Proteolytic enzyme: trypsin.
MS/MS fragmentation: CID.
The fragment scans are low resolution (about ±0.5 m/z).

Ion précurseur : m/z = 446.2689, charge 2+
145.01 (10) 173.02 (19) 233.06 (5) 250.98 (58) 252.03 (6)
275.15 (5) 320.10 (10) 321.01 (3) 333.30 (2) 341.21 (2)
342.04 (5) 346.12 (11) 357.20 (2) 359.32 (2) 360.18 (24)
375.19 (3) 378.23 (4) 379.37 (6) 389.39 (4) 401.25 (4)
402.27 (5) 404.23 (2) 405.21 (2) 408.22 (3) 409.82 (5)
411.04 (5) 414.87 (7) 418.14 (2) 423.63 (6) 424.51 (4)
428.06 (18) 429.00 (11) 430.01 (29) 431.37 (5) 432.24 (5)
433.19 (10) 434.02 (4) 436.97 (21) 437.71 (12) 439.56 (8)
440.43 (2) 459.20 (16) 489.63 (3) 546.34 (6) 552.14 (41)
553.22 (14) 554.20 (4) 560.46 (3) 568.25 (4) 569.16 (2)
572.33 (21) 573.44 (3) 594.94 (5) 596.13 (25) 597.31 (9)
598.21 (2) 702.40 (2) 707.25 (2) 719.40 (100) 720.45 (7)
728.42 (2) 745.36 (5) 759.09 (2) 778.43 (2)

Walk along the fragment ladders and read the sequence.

Charge 2+ and m/z 446.2689 put the neutral mass of the precursor at 890.523 Da.

y series, C-terminal residue first, counted from water plus a proton (19.018):
y2 275.15: +256.13 = perhaps K/Q + K/Q
y3 346.12: +70.97 = A
y4 459.20: +113.08 = L/I
y5 572.33: +113.13 = L/I
y6 719.40: +147.07 = F
What remains between the final y ion and the whole peptide (MH+)? 172.13 = maybe A + T, or D + G; order not shown

b series from the N-terminal end, starting value H+ (1.007):
b2 173.02: +172.01 = maybe A + T, or D + G; order not shown
b3 320.10: +147.08 = F
b4 433.19: +113.09 = L/I
b5 546.34: +113.15 = L/I
b7 745.36: +199.02 = maybe A + K/Q; order not shown
From: last b ion; to: whole peptide (MH+ - H2O); difference: 128.16 = K/Q

Given the precursor mass, the b ion at 745.36 and the y ion at 275.15 break bonds that are 127.97 apart: K/Q

The steps fix [gap 172.01]FLLA(K/Q)(K/Q), where a mass stands for residues that they leave open. L = Leu or Ile.

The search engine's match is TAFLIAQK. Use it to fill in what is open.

Gap 172.01 -> TA (172.085)
Calculated mass 890.523 Da; observed 890.523 Da.

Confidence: very high
Matched peaks: 145.01 = a2; 173.02 = b2; 275.15 = y2; 320.10 = b3; 346.12 = y3; 360.18 = y6++; 405.21 = a4; 433.19 = b4; 459.20 = y4; 546.34 = b5; 572.33 = y5; 573.44 = y5 isotope; 702.40 = y6-NH3; 719.40 = y6; 720.45 = y6 isotope; 728.42 = b7-NH3; 745.36 = b7